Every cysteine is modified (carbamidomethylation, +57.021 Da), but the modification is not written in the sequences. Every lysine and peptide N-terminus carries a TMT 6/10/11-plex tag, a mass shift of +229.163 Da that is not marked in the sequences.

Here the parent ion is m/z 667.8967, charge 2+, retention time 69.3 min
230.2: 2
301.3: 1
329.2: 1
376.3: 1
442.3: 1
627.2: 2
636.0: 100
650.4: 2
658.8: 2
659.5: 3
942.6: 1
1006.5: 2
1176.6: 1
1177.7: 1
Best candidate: VLM(ox)QNQK
Confidence: highly likely
Mass error: -0.4 ppm
Matched intensity: 3%
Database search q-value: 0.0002
From protein: Proliferation marker protein Ki-67 (MKI67, P46013)
Observed mass: 1333.779 Da
Fragment assignments: y1+ (376.3); b1+ (329.2); b2+ (442.3)

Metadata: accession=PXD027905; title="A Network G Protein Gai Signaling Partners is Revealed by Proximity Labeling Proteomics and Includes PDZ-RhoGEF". Origin (species): Homo sapiens. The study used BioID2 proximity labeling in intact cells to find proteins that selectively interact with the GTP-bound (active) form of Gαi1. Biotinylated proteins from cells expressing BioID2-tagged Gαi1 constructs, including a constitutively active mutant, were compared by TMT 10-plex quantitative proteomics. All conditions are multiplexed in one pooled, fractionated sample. Reduction with DTT, chloroacetamide alkylation, trypsin digestion, C18 desalting, TMT10plex labeling, pooled, high-pH reversed-phase fractionation into 8 fractions; nano-LC C18 50 cm, Orbitrap Fusion, multinotch SPS-MS3 quantitation. Digestion enzyme: trypsin. Fragment spectra were generated by CID and measured on Orbitrap Fusion. Fragments were measured at unit resolution, so match them within 0.5 m/z.